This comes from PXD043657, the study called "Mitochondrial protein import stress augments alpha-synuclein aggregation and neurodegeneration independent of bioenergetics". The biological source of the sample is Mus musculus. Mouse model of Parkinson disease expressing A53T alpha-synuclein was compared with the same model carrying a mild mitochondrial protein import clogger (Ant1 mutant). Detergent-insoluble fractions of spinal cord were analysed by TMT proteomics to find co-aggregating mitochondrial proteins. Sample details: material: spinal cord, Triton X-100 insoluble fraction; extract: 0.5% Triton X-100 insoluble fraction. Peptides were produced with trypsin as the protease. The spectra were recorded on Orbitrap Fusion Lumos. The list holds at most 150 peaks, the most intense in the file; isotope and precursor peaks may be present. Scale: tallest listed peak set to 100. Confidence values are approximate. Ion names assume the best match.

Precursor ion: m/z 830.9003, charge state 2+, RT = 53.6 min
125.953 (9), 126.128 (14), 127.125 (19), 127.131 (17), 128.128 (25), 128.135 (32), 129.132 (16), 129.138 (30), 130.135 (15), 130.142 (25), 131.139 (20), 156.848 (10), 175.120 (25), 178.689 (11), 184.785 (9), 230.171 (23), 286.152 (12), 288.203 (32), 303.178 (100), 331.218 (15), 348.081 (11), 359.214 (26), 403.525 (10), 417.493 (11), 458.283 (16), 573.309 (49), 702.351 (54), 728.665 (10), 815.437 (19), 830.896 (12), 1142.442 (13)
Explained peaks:
- 175.120: y1 +R
- 303.178: y2 +Q
- 359.214: b1 +[TMT6plex]-E
- 458.283: b2 +V
- 573.309: b3 +D
- 702.351: b4 +E
- 815.437: b5 +I
- 286.152: y2-NH3
- 331.218: a1
- 830.896: precursor(2+)
- 230.171: cleaved tag
- 126.128: reporter
- 127.125: reporter
- 127.131: reporter
- 128.128: reporter
- 128.135: reporter
- 129.132: reporter
- 129.138: reporter
- 130.135: reporter
- 130.142: reporter
- 131.139: reporter
ID: [TMT6plex]-EVDEISPEDDQR
Match probability: 99%
Formula: C65[13C]4H110N17[15N]O29 | Error: +4.2 ppm | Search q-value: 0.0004 | From protein: RNA-binding protein 15 (Rbm15, Q0VBL3) | Residues the ladder does not order: S6-D10